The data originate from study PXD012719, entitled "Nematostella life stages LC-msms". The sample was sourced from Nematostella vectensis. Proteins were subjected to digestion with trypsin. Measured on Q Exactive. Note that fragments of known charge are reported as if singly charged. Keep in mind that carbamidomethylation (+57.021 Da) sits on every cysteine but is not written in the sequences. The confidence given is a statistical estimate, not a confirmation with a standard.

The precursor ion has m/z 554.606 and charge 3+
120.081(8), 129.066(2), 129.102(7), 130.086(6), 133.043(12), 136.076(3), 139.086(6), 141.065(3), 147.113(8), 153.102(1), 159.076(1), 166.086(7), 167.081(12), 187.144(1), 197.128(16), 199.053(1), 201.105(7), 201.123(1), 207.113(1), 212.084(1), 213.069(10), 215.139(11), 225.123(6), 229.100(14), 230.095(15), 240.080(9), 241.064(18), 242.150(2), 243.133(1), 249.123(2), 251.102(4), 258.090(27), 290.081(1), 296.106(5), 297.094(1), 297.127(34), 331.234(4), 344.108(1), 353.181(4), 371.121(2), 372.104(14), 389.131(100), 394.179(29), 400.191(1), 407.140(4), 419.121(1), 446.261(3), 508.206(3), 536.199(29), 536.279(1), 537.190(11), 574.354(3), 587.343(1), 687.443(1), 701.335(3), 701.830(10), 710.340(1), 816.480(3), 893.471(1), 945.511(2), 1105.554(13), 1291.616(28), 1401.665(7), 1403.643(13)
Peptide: ELQGECEELKDALK
Confidence in the match: 99%
Other candidates: -
Elemental formula: C69H116N18O27S
Calculated mass: 1660.7978 Da
Cleavages seen: 9 of 13
Precursor neutral mass: 1660.796 Da
Ions assigned: y1+ 147.113; y3+ 331.234; y4+ 446.261; y5+ 574.354; y6+ 687.443; y7+ 816.480; y9+ 1105.554; y11+ 1291.616; y12++ 710.340; b2+ 243.133; y1-H2O+ 129.102; y1-NH3+ 130.086; y12-H2O+ 1401.665; y12-H2O++ 701.335; y12-NH3++ 701.830; b2-H2O+ 225.123; b3-H2O+ 353.181; a2+ 215.139; ECE internal 419.121; imm(C(cam)) 133.043